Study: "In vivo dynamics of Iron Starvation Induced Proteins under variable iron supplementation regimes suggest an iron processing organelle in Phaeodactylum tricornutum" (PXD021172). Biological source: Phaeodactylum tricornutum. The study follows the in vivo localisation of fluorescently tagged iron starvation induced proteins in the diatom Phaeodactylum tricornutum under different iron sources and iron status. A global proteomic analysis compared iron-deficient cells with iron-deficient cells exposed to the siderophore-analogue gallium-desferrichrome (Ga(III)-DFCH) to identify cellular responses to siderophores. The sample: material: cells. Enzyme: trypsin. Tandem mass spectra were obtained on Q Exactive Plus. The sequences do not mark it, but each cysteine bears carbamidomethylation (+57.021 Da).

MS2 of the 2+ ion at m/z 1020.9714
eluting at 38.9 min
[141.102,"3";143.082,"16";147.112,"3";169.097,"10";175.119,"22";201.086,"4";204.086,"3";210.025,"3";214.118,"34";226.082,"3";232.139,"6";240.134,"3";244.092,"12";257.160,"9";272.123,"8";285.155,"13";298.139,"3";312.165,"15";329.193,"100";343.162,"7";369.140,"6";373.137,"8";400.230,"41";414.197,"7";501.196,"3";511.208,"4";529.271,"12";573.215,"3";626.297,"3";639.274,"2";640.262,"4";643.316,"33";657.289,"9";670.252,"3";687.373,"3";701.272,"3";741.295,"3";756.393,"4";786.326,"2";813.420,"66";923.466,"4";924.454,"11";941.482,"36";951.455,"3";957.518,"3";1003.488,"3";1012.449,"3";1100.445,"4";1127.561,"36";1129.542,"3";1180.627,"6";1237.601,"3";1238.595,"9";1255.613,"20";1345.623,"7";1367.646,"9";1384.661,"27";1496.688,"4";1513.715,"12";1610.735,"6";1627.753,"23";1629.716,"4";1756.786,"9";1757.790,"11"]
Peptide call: AAAAENEEQWQGLNEAPGR [99%]
Formula: C85H129N27O32 | Precursor error: -0.7 ppm | Bonds covered: 17 of 18 | Taxon: Phaeodactylum tricornutum | Measured neutral mass: 2039.928 Da | Order not fixed by the main ion series: none
Explained peaks:
329.19,y(3)
813.42,y(8)
400.23,y(4)
1127.56,y(10)
941.48,y(9)
214.12,b(3)
643.32,y(6)
1384.66,y(12)
1627.75,y(14)
175.12,y(1)
1255.61,y(11)
143.08,b(2)
312.17,y(3)-NH3
285.16,b(4)
529.27,y(5)
244.09,internal-EN
1513.72,y(13)
924.45,y(9)-NH3
1757.79,y(15) 13C
169.10,internal-AP
1238.60,y(11)-NH3
257.16,a(4)
1756.79,y(15)
657.29,b(7)
1367.65,y(12)-NH3
373.14,internal-ENE
272.12,internal-AAE
343.16,internal-AAAE
414.20,b(5)
232.14,y(2)
1610.74,y(14)-NH3
923.47,y(9)-H2O
201.09,internal-AE
1496.69,y(13)-NH3
756.39,y(7)
511.21,b(6)-NH3
640.26,b(7)-NH3
226.08,internal-EN-H2O
1237.60,y(11)-H2O
1012.45,p-NH3 2+
501.20,internal-NEEQ
298.14,internal-EAP
141.10,internal-AP-CO
639.27,b(7)-H2O
786.33,b(8)